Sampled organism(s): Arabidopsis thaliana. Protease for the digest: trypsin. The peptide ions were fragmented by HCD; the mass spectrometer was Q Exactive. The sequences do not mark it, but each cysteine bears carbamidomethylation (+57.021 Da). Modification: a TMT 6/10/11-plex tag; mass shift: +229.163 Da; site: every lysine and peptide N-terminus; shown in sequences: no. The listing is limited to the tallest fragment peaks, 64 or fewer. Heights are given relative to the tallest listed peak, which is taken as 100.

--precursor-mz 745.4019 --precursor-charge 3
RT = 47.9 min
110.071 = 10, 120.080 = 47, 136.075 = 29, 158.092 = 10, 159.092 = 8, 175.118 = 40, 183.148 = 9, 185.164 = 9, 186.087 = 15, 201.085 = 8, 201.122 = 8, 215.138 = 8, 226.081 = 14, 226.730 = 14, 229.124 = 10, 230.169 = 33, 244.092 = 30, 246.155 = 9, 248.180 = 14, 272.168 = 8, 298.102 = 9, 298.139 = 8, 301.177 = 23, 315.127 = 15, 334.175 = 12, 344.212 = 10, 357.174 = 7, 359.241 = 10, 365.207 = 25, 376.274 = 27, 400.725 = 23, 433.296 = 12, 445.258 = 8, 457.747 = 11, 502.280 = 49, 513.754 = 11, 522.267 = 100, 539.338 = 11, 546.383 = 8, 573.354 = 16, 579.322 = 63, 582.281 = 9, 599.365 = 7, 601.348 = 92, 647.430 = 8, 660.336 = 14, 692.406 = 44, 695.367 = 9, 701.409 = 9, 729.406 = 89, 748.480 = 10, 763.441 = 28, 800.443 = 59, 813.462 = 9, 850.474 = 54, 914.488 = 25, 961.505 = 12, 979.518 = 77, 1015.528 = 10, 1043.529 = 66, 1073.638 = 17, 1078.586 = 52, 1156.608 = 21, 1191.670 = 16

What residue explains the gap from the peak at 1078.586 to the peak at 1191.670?
Observed 113.084, residue mass 113.084, matched to leucine or isoleucine (L/I).

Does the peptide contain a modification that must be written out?
Negative.

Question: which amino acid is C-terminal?
R = arginine.

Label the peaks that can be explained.
175.118: y1 +R, 246.155: y2 +A, 359.241: y3 +I, 579.322: y5 +GY, 692.406: y6 +L, 763.441: y7 +A, 850.474: y8 +S, 979.518: y9 +E, 1078.586: y10 +V, 1191.670: y11 +L, 344.212: b1 +N, 445.258: b2 +T, 502.280: b3 +G, 601.348: b4 +V, 729.406: b5 +Q, 800.443: b6 +A, 914.488: b7 +N, 1043.529: b8 +E, 1156.608: b9 +L, 158.092: y1-NH3, 961.505: y9-H2O, 573.354: a4, 701.409: a5, 1015.528: a8, 186.087: internal-AN, 226.081: internal-NE-H2O, 244.092: internal-NE, 315.127: internal-ANE, 334.175: internal-LGY, 357.174: internal-NEL, 136.075: immonium Y, 230.169: intact tag

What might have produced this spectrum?
NTGVQANELVESALGYIAR
ID confidence: almost certain, 99%